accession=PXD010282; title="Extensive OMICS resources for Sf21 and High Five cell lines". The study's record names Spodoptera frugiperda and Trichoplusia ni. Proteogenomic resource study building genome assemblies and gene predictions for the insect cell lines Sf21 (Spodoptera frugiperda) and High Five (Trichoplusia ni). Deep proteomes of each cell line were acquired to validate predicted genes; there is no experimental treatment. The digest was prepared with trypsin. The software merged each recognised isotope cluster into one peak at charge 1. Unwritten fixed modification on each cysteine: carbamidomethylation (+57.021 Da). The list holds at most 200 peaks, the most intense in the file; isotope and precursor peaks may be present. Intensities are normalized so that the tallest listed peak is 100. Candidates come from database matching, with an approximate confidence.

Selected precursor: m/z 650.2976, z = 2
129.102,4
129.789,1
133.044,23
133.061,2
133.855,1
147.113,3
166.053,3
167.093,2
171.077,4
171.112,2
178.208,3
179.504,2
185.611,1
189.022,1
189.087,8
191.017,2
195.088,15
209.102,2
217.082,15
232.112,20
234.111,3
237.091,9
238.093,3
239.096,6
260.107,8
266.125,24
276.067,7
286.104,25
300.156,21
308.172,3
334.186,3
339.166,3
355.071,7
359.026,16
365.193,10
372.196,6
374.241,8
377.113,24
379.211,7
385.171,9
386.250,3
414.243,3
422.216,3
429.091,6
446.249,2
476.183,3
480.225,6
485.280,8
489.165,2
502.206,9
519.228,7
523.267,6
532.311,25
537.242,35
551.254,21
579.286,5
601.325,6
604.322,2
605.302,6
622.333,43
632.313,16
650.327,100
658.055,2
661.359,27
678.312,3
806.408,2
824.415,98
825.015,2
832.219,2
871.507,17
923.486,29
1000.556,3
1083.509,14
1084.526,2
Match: TDCVYEGTNIK, very high
PTMs: only the fixed ones | Molecular formula: C54H86N14O21S | Monoisotopic mass: 1298.5813 Da | Mass error: -0.5 ppm | Explained intensity: 34% | Stretches of unproven order: T1-D2, G7-T8, N9-I10
Ion assignments: y1-H2O = 129.102, imm. C(cam) = 133.044, y1 = 147.113, a2 = 189.087, b2 = 217.082, y3 = 374.241, b3 = 377.113, b4 = 476.183, y5 = 532.311, y6 = 661.359, y7-H2O = 806.408, y7 = 824.415, y8 = 923.486, y9 = 1083.509